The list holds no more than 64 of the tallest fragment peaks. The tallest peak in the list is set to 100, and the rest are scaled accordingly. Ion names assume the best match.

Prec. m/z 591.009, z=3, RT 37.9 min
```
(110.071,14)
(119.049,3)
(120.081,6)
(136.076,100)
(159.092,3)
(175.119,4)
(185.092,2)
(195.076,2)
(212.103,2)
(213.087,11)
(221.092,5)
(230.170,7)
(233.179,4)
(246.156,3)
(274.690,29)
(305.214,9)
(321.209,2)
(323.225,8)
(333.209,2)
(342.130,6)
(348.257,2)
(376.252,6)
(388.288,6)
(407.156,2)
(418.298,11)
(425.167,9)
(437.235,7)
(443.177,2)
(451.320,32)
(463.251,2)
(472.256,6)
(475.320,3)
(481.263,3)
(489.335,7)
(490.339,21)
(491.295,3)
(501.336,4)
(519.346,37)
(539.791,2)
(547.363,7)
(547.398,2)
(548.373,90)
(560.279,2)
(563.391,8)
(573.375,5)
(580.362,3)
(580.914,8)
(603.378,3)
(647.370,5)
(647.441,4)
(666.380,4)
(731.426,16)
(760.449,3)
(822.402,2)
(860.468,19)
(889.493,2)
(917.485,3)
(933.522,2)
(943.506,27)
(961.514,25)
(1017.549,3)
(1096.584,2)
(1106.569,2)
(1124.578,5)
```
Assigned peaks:
  451.320 y1 +K[+304.2071]
  548.373 y2 +P
  274.690 y2^2
  647.441 y3 +V
  418.298 b1 +[+304.2071]-L
  519.346 b2 +T
  731.426 b4 +PD
  860.468 b5 +E
  961.514 b6 +T
  1124.578 b7 +Y
  501.336 b2-18
  943.506 b6-18
  1106.569 b7-18
  933.522 a6
  1096.584 a7
  185.092 PD-28 internal
  213.087 PD internal
  342.130 PDE internal
  443.177 TPDE internal
  136.076 Imm-Y
  305.214 cleaved tag
Top candidate: [+304.2071]-LTPDETYVPK[+304.2071]
Estimated confidence: very high
Other candidates: nothing close
Molecular formula: C69[13C]14H133N13[15N]4O24 | Explained intensity: 68% | Cleavages seen: 8 of 9 | Protein's organism: Bos taurus | Cleavage: one end was not made by the enzyme

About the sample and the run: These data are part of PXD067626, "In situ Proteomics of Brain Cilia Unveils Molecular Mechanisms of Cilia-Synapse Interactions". Sample origin: Mus musculus. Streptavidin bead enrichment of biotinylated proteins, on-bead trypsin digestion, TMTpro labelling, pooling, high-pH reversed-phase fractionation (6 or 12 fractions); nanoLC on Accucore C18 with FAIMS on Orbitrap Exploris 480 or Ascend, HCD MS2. Recorded for this sample: extract: streptavidin-enriched biotinylated proteins; fraction: fraction 4. Proteins were subjected to digestion with trypsin. The data were collected using HCD fragmentation.